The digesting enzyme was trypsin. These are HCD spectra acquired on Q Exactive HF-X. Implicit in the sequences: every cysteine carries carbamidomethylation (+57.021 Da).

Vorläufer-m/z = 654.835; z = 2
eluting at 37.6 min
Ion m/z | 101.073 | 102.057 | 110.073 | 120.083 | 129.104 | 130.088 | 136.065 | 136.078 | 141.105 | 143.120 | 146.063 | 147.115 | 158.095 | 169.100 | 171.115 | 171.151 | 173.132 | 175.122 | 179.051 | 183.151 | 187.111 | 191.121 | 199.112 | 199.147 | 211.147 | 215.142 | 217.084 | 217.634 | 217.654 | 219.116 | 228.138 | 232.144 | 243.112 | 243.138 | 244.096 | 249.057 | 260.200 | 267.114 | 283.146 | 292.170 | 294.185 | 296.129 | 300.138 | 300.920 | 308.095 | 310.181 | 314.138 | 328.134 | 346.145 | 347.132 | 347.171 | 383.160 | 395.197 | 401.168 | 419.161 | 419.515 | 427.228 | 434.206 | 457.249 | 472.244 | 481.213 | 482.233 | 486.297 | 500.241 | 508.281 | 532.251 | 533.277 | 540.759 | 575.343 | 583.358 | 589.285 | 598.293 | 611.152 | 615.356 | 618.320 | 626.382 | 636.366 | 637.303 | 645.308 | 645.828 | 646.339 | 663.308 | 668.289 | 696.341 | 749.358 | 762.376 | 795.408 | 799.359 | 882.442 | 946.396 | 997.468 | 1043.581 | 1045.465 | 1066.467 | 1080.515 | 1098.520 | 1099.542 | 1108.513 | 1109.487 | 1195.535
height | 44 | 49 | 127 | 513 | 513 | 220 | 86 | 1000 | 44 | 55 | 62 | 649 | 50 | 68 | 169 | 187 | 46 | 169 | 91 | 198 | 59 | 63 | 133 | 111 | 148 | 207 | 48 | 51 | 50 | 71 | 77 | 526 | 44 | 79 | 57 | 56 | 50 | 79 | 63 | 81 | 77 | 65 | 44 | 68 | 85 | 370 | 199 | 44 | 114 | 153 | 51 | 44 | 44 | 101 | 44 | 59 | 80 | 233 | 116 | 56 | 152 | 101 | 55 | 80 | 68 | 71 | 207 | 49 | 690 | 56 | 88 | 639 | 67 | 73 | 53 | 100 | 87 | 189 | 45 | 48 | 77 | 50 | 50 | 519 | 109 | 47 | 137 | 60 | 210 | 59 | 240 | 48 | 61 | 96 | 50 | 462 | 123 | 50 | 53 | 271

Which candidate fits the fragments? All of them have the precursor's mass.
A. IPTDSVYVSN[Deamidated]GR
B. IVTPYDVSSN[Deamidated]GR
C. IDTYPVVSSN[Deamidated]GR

A, peptide IPTDSVYVSN[Deamidated]GR.

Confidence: 99%
Annotated peaks:
mz,ion
136.078,immonium Y
158.095,y1-NH3+
175.122,y1+
183.151,a2+
211.147,b2+
232.144,y2+
294.185,b3-H2O+
296.129,internal-PTD-H2O
314.138,internal-PTD
347.171,y3+
427.228,b4+
434.206,y4+
500.241,internal-PTDSV
533.277,y5+
540.759,y10-H2O++
589.285,y11-H2O++
598.293,y11++
645.828,p-H2O++
663.308,internal-PTDSVY
696.341,y6+
795.408,y7+
882.442,y8+
997.468,y9+
1080.515,y10-H2O+
1098.520,y10+